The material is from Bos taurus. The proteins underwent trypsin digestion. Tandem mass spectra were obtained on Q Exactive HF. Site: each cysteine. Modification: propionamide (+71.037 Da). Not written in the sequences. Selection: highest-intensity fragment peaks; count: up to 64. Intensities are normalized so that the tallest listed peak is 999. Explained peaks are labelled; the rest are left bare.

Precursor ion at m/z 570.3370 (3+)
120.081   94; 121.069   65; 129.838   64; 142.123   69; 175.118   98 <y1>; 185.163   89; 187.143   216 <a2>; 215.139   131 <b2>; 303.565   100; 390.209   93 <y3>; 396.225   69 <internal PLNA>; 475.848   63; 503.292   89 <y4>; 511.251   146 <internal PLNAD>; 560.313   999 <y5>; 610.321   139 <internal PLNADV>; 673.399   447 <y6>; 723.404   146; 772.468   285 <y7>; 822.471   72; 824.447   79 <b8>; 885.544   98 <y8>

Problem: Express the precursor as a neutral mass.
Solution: The expression (m/z − 1.00728) × 3 evaluates to 1707.989 Da.

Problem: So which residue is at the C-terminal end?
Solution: It is arginine (R).

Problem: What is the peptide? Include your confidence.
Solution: ITPLNADVIVLGLQSR [99%]

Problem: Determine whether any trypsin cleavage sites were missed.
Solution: None were missed.

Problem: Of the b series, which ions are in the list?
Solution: b2 and b8.

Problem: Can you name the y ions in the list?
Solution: y1, y3, y4, y5, y6, y7 and y8.

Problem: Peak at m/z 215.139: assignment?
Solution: The ion at m/z 215.139 is b2, corresponding to the first 2 residues (IT), charge 1+.